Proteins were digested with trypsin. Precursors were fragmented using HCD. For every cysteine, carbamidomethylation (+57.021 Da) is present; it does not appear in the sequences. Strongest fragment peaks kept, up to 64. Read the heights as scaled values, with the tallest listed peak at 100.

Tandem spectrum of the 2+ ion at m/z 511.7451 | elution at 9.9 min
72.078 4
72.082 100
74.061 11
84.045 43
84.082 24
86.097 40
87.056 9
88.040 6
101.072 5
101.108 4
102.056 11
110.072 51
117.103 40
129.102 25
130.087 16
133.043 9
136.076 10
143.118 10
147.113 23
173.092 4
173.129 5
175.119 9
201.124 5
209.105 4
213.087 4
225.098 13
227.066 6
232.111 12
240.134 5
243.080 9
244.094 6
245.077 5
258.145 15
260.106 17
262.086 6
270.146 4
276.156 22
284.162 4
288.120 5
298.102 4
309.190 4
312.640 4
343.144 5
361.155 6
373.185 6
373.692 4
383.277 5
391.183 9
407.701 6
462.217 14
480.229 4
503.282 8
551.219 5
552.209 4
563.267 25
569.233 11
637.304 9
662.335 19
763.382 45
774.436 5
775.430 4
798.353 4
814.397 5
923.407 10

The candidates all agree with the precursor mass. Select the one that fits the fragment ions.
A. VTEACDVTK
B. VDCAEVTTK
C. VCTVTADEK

C
Counting the matched b and y ions gives 4 for A, 3 for B and 10 for C.

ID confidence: 99%
Annotated peaks:
ion	m/z
imm. V	72.082
imm. T	74.061
imm. E-H2O	84.045
imm. K-NH3	84.082
imm. D	88.040
imm. K	101.108
imm. E	102.056
y1-H2O	129.102
y1-NH3	130.087
imm. C(cam)	133.043
y1	147.113
int. TA	173.092
int. TV-CO	173.129
int. TV	201.124
int. DE-H2O	227.066
a2	232.111
int. DE	245.077
y2-H2O	258.145
b2	260.106
int. CT	262.086
y2	276.156
int. TAD	288.120
b3-H2O	343.144
b3	361.155
y3	391.183
y4	462.217
y5	563.267
y6	662.335
y7	763.382
y8	923.407